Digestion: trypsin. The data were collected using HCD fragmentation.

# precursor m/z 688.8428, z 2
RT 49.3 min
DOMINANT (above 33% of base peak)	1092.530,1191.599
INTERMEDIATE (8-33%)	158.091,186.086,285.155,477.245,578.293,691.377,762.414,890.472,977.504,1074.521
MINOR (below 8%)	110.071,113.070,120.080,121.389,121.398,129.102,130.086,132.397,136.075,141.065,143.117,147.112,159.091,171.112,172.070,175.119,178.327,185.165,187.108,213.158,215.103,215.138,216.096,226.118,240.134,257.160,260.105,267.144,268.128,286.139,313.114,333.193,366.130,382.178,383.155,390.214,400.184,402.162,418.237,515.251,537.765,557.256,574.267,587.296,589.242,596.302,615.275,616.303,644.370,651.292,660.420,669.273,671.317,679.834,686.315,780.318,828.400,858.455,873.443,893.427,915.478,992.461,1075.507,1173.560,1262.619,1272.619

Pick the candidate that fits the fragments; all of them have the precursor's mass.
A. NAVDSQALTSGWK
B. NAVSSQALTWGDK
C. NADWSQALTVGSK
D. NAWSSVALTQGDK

A fits best.

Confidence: secure
Annotation:
129.102 y1-H2O
130.086 y1-NH3
143.117 AV-CO internal
147.112 y1
158.091 a2
159.091 immonium W
171.112 AV internal
186.086 b2
187.108 VD-CO internal
215.103 VD internal
215.138 LT internal
216.096 SQ internal
257.160 a3
267.144 b3-H2O
268.128 b3-NH3
285.155 b3
286.139 AVD internal
333.193 y2
383.155 b4-NH3
390.214 y3
400.184 b4
402.162 DSQA internal
477.245 y4
537.765 y10-H2O^2+
578.293 y5
587.296 y11-H2O^2+
596.302 y11^2+
615.275 b6
679.834 parent-H2O^2+
686.315 b7
691.377 y6
762.414 y7
873.443 y8-NH3
890.472 y8
977.504 y9
1074.521 y10-H2O
1075.507 y10-NH3
1092.530 y10
1191.599 y11